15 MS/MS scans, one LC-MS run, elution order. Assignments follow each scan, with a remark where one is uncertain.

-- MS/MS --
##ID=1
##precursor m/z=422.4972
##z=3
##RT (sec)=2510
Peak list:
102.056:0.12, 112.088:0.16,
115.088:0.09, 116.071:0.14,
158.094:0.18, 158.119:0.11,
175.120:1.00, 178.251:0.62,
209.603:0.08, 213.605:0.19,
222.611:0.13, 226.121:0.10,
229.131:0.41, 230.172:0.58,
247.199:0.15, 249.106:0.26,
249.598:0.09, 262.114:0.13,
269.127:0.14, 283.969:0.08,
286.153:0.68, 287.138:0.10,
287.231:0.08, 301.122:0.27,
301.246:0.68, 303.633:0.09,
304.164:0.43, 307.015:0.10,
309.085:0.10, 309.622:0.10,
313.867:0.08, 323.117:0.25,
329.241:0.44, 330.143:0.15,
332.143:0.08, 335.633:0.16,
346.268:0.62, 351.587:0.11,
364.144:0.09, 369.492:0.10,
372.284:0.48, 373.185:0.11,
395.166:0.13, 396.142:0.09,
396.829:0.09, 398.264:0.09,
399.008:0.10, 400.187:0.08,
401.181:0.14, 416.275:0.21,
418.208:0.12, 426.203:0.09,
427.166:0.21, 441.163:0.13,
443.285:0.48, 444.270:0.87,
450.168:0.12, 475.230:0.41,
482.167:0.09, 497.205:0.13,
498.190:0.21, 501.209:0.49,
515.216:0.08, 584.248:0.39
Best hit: not identified

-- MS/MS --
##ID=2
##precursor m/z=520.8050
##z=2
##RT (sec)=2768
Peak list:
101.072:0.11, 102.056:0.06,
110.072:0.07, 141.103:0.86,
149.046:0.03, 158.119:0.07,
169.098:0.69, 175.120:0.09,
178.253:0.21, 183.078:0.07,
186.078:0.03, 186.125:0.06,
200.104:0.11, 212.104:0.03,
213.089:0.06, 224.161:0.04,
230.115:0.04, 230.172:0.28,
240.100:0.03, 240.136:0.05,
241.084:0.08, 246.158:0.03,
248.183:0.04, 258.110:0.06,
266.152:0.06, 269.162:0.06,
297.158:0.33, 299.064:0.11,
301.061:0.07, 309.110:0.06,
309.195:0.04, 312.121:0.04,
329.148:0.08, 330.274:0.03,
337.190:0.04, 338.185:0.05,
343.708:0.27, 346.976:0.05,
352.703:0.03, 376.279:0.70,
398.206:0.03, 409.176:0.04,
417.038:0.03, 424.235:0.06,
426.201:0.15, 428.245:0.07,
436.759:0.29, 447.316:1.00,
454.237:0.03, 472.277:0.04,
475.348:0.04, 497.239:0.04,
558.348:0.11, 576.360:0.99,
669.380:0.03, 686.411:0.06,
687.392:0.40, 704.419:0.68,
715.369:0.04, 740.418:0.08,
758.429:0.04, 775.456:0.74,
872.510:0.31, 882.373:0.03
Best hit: no confident match

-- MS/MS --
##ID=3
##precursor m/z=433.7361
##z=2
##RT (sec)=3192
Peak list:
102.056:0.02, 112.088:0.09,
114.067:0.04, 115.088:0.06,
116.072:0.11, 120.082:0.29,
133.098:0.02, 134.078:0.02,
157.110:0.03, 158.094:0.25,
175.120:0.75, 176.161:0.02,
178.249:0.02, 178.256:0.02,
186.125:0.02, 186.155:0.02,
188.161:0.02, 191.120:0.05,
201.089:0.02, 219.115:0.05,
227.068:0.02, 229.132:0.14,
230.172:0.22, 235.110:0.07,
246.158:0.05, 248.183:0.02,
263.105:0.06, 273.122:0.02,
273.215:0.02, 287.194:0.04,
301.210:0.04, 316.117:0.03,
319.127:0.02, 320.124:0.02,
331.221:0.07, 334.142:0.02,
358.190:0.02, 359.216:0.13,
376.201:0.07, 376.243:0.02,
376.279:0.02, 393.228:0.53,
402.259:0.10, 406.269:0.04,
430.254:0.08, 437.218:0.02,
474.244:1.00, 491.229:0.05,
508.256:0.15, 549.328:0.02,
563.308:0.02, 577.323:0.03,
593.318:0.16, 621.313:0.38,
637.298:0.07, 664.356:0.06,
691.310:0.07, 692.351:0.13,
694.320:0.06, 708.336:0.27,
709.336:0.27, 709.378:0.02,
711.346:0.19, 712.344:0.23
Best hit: unknown

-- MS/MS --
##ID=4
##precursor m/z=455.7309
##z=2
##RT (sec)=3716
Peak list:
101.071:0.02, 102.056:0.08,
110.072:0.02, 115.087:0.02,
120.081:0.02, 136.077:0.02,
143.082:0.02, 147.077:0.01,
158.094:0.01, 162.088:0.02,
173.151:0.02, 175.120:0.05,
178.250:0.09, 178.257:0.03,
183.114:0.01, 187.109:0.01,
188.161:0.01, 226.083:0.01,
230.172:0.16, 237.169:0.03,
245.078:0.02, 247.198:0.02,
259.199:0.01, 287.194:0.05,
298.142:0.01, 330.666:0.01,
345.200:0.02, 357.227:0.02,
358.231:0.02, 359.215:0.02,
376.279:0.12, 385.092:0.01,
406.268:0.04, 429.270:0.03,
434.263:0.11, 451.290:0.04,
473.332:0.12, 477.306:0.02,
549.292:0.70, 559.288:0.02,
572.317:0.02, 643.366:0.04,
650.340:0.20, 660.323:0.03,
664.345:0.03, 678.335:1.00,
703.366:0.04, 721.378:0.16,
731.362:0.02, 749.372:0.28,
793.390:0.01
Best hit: no peptide assigned

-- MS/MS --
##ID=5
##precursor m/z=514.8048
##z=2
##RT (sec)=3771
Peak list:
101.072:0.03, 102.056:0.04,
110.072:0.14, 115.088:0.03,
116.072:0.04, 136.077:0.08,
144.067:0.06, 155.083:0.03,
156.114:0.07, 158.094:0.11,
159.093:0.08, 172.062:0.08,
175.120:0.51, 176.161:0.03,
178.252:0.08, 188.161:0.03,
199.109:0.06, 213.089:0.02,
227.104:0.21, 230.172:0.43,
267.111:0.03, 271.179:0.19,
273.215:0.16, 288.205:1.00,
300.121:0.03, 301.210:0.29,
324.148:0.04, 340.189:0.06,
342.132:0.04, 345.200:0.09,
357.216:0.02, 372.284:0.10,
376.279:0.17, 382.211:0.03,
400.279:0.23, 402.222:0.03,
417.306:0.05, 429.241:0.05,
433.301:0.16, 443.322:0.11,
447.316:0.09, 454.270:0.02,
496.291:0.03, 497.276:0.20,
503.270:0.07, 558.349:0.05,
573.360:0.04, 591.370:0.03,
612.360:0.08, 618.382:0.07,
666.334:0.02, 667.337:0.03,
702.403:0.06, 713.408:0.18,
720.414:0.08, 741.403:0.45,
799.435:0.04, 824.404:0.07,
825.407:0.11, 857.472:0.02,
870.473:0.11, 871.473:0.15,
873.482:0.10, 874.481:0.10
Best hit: [TMT6plex]-AVDPEIR
How sure: weak, 55%
Labelled peaks: immonium E = 102.056, y1-NH3 = 158.094, y1 = 175.120, internal PE-CO = 199.109, internal DP = 213.089, internal PE = 227.104, whole tag = 230.172, y2-NH3 = 271.179, a1 = 273.215, y2 = 288.205, b1 = 301.210, internal PEI = 340.189, internal DPE = 342.132, a2 = 372.284, b2 = 400.279, y4-H2O = 496.291, y4-NH3 = 497.276, b4 = 612.360, a5 = 713.408, b5 = 741.403

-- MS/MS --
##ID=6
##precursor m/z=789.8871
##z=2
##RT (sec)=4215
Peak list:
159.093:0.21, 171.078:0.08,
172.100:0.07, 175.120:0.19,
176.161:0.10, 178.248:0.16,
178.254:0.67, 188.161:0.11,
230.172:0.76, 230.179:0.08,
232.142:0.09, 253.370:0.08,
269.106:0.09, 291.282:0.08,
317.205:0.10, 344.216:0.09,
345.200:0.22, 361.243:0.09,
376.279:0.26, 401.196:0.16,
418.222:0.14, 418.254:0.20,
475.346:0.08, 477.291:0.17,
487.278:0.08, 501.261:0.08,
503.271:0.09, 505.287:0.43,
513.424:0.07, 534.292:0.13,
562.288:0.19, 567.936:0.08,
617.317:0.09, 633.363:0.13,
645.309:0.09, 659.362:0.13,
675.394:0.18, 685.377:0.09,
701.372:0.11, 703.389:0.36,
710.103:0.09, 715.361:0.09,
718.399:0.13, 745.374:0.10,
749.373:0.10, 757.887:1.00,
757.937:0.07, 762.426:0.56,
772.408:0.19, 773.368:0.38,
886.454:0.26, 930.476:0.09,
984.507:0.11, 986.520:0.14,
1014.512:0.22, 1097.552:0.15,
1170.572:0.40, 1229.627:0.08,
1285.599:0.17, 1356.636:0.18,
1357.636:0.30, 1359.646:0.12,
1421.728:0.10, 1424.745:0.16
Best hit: [TMT6plex]-DGENQLQM[Oxidation]WGR
How sure: very strong, 98%
Modifications: a TMT 6/10/11-plex tag on the N-terminus and oxidation on M8; Calculated monoisotopic mass: 1577.7459 Da; Backbone bonds with an ion: 8 of 10; Protein's organism: Desulfitobacterium hafniense; Stretches of unproven order: G2-N4
Labelled peaks: immonium W = 159.093, y1 = 175.120, whole tag = 230.172, y2 = 232.142, a1 = 317.205, b1 = 345.200, y3-NH3 = 401.196, y3 = 418.222, y4-CH4SO = 501.261, a3 = 503.271, a4 = 617.317, b4 = 645.309, a5 = 745.374, precursor-CH4SO^2 = 757.887, b5 = 773.368, b6 = 886.454, y8-CH4SO = 984.507, a7 = 986.520, b7 = 1014.512, b8-CH4SO = 1097.552, y10-CH4SO = 1170.572

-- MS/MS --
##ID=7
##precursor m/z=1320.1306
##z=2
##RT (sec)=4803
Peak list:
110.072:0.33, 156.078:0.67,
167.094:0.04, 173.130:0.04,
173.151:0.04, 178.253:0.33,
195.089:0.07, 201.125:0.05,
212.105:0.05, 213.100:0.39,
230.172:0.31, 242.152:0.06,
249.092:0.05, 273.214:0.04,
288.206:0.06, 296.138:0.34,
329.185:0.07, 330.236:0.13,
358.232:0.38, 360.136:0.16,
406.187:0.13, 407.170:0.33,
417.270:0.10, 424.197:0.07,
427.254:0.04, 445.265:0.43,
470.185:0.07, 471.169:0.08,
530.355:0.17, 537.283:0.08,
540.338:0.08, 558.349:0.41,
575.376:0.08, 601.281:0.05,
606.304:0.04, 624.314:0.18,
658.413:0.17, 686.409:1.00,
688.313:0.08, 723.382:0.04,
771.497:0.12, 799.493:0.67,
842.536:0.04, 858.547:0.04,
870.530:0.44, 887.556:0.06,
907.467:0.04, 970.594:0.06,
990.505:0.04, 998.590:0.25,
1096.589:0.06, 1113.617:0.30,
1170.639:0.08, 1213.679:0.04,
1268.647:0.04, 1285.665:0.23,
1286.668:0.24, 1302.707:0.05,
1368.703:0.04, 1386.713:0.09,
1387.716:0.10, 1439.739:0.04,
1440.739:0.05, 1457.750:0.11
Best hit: unknown

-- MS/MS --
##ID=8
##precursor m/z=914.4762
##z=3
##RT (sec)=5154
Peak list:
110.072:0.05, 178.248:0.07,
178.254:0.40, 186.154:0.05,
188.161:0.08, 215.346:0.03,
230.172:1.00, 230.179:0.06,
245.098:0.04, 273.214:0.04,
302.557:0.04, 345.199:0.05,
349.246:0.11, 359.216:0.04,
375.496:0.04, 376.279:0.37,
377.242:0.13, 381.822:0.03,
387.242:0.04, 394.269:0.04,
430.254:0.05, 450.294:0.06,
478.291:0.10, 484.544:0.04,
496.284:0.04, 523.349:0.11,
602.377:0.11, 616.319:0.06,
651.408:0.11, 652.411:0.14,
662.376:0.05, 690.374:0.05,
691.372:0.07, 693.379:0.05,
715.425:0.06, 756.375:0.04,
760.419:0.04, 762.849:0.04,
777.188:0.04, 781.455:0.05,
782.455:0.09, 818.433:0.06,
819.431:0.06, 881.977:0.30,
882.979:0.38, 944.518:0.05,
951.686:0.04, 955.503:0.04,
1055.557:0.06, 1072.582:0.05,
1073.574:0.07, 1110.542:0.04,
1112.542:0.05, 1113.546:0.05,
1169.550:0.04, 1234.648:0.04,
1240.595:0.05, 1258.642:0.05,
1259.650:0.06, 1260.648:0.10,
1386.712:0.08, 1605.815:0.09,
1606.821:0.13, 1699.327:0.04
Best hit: no confident match

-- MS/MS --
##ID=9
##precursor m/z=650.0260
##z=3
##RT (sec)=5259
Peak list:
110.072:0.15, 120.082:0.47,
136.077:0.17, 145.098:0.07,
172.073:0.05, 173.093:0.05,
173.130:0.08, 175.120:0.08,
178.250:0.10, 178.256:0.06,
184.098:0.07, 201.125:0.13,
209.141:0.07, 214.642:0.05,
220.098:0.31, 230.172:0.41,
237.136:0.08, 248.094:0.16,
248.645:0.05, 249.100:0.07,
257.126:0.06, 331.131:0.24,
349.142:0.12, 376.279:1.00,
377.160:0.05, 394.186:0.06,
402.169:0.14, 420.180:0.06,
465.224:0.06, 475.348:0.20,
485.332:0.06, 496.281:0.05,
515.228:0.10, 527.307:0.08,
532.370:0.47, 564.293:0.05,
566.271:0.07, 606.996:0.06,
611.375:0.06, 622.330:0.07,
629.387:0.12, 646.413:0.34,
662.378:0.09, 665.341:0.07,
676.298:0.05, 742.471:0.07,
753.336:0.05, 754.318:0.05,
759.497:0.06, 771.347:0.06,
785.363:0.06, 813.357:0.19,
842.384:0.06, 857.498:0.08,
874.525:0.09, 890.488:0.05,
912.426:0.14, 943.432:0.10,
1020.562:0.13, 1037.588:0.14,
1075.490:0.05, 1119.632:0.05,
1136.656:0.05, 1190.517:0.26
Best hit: unassigned

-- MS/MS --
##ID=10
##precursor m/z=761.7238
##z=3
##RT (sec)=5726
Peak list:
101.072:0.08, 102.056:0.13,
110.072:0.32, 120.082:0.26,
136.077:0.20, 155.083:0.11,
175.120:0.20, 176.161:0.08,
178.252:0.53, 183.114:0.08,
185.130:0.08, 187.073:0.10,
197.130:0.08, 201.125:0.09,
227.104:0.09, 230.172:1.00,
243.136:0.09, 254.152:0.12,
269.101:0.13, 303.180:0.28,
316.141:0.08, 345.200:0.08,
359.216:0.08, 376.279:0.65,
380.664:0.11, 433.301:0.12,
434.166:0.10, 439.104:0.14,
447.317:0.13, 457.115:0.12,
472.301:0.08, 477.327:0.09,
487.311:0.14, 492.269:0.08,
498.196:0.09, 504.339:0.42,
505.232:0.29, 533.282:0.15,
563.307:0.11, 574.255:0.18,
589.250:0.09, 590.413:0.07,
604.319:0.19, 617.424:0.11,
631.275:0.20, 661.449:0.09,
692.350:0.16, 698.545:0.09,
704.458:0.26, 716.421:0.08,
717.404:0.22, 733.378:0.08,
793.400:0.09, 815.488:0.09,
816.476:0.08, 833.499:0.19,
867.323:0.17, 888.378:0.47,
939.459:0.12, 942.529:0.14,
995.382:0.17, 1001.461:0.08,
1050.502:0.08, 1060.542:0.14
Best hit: unidentified

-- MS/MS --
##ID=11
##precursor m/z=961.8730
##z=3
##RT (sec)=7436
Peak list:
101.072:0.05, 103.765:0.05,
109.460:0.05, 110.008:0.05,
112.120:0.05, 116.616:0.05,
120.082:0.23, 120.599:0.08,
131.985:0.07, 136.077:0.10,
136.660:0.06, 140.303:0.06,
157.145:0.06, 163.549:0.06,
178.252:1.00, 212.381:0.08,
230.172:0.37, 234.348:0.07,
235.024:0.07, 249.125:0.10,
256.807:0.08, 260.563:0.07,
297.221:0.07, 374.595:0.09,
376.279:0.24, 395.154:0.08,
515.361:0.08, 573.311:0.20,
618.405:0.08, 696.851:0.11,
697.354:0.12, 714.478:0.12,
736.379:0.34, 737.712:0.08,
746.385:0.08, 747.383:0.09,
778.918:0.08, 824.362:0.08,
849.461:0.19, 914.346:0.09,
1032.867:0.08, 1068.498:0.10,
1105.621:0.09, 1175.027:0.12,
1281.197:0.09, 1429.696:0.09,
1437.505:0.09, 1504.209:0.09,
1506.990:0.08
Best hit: unidentified

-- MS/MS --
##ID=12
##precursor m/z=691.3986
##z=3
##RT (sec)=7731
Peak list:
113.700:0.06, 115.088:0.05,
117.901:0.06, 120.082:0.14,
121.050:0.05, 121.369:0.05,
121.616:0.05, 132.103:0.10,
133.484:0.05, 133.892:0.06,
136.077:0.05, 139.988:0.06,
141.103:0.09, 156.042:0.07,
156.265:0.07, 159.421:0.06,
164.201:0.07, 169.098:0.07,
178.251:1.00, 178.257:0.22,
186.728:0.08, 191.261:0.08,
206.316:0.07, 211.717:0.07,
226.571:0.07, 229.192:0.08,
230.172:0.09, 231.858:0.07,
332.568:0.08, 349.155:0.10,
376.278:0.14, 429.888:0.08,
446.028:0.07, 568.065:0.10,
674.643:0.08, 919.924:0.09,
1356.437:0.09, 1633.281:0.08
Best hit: no reliable match

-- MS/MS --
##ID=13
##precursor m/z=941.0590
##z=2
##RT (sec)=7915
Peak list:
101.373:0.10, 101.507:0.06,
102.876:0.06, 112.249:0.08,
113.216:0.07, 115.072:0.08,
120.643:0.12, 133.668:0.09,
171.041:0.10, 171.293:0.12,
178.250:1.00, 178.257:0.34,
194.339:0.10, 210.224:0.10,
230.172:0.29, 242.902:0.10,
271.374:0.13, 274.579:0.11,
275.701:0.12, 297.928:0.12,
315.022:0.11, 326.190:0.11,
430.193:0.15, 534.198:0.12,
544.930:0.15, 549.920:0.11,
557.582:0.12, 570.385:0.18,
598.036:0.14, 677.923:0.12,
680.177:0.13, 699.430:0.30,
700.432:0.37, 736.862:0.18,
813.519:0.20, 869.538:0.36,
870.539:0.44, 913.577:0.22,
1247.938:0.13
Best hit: no confident match

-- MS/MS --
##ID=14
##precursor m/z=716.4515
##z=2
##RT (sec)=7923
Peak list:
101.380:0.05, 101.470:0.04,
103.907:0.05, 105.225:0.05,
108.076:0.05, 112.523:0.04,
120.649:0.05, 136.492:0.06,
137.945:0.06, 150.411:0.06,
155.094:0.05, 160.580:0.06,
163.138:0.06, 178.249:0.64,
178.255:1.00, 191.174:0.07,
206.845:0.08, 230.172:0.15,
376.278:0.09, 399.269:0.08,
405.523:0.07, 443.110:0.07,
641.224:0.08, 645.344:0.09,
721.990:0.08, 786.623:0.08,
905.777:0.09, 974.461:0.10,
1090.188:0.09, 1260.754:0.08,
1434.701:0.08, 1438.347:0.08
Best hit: not identified

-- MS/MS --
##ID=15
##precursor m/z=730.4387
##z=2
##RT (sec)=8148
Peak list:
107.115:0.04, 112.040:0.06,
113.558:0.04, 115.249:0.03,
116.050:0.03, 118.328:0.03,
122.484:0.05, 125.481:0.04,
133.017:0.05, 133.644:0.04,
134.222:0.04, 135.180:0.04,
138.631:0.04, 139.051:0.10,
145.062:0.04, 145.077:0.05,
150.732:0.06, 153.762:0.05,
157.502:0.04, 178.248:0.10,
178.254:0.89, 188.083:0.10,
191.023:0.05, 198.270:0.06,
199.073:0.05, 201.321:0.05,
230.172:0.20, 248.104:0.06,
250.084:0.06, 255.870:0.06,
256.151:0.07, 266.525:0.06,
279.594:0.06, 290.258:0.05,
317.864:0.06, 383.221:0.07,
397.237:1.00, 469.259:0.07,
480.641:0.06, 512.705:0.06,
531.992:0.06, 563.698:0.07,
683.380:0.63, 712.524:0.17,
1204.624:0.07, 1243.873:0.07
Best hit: no confident match

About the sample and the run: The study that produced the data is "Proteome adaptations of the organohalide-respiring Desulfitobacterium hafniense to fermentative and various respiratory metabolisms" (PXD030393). The sample was prepared from Desulfitobacterium hafniense DCB-2. Digestion was done with trypsin. Fragmentation by HCD; spectra measured on Orbitrap Fusion Lumos.